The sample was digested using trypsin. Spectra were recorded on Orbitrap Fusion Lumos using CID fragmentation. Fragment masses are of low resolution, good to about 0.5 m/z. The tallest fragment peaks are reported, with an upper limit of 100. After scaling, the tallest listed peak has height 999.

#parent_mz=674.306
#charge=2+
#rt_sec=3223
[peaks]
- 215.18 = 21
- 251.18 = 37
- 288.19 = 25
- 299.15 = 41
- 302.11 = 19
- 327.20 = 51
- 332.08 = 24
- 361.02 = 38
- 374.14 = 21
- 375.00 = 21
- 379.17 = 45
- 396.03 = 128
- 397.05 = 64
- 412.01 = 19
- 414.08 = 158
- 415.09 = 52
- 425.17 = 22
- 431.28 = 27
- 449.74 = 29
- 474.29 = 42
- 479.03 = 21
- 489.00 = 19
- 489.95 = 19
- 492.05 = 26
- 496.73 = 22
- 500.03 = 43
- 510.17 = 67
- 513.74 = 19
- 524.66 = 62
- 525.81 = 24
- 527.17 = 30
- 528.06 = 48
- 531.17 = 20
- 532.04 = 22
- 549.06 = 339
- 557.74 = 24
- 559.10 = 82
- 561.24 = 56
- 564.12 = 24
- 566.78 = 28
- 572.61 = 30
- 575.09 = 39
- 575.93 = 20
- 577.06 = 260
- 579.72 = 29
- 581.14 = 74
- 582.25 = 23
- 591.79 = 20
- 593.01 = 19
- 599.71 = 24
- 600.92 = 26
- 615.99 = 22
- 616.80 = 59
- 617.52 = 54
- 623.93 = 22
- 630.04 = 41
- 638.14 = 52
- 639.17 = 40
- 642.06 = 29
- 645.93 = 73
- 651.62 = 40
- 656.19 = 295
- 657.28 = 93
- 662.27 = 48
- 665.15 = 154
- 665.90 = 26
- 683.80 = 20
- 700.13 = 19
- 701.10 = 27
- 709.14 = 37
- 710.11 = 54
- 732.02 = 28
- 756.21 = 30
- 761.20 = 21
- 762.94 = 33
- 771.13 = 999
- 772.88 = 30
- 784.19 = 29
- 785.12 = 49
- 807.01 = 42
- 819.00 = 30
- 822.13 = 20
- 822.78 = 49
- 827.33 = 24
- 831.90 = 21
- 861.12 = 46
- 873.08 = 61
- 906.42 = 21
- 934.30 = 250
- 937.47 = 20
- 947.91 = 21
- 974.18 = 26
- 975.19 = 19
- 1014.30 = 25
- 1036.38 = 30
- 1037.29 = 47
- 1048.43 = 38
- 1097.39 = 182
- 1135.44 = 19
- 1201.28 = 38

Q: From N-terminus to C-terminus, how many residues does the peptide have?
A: 10 residues.

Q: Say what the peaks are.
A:
y2 288.19
y6 771.13
y7 934.30
y8 1097.39
b3 414.08
b4 577.06
b3-H2O 396.03
b4-H2O 559.10
y8^2 or a4 549.06
b5-H2O or y5-H2O 656.19
prec-H2O^2 665.15
b3 isotope 415.09

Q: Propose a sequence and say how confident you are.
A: YSYYPGC[+125.0477]TLR (0.95)

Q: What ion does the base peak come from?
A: The m/z 771.13 peak is y6, meaning the last 6 residues (PGCTLR), charge 1+.